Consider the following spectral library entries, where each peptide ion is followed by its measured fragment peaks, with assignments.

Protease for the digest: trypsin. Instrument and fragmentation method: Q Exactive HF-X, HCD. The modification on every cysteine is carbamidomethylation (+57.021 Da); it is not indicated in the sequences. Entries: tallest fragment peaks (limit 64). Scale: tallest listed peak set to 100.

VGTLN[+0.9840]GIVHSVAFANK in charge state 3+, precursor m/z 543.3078
110.07; 12 = H immonium / 120.08; 32 = F immonium / 129.10; 33 = a2 / 130.09; 8 = y1-17
136.08; 87 / 143.12; 4 / 147.12; 18 = y1 / 157.10; 14 = b2
157.14; 7 / 159.08; 5 / 169.14; 9 / 183.12; 24
187.15; 18 / 197.13; 6 / 201.13; 56 / 226.12; 6
226.16; 4 / 229.12; 81 / 240.14; 9 = y4^2 / 244.13; 6 = y2-17
247.15; 5 / 254.15; 4 / 258.15; 15 = b3 / 261.16; 13 = y2
262.14; 10 / 279.10; 6 / 283.15; 18 / 286.14; 8 = internal LN[+0.9840]G
311.14; 18 / 325.23; 8 / 332.20; 6 = y3 / 349.18; 49
392.19; 18 / 410.21; 14 / 418.23; 5 / 426.17; 13
429.23; 4 / 437.24; 8 = y8^2 / 448.25; 47 / 479.27; 4 = y4
486.77; 5 = y9^2 / 493.25; 10 / 504.28; 10 / 511.26; 4
522.27; 5 / 525.24; 14 / 547.32; 61 / 550.31; 8 = y5
564.77; 5 / 571.83; 8 = y11^2 / 620.34; 4 = y12-18^2 / 620.83; 4 = y12-17^2
629.34; 34 = y12^2 / 685.89; 14 = y13^2 / 694.39; 62 / 736.41; 15 = y7
755.92; 8 = y15-18^2 / 764.92; 8 = y15^2 / 857.45; 100 / 873.47; 14 = y8
954.47; 6 / 972.48; 86 / 991.47; 5 / 1257.69; 6 = y12
Probability: 0.99

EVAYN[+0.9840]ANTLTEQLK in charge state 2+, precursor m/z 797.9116
120.08; 10 / 129.10; 14 = y1-18 / 136.08; 100 = Y immonium / 147.12; 13 = y1
159.08; 9 / 175.12; 42 / 183.12; 18 / 201.13; 80 = a2
207.12; 35 = internal AY-28 / 211.11; 13 = b2-18 / 229.12; 60 = b2 / 235.11; 11 = internal AY
254.15; 11 / 258.11; 19 = internal EQ / 270.18; 10 / 282.15; 31 = b3-18
283.15; 13 / 300.16; 54 = b3 / 300.95; 10 / 301.12; 10 = internal N[+0.9840]AN
309.19; 25 / 329.15; 9 / 350.14; 15 = internal AYN[+0.9840] / 388.26; 12 = y3
458.19; 9 / 463.22; 9 = b4 / 464.22; 10 / 471.30; 11
517.31; 14 = y4 / 525.36; 16 / 618.36; 30 = y5 / 648.34; 20 = y11^2
648.83; 13 / 691.37; 12 / 717.40; 11 / 731.45; 15 = y6
737.44; 41 / 753.42; 11 / 765.43; 10 / 780.37; 17
781.33; 12 / 789.37; 9 / 789.98; 14 / 832.49; 18 = y7
852.47; 19 / 859.51; 36 / 934.45; 17 / 935.45; 30
946.53; 36 = y8 / 951.54; 11 / 1005.50; 21 / 1006.50; 41
1017.57; 16 = y9 / 1071.59; 26 / 1072.61; 10 / 1098.62; 12
1115.58; 10 = y10-17 / 1118.57; 9 / 1119.58; 26 / 1120.57; 13
1132.60; 79 = y10 / 1248.61; 14 / 1295.67; 24 = y11 / 1366.71; 18 = y12
Probability: 0.99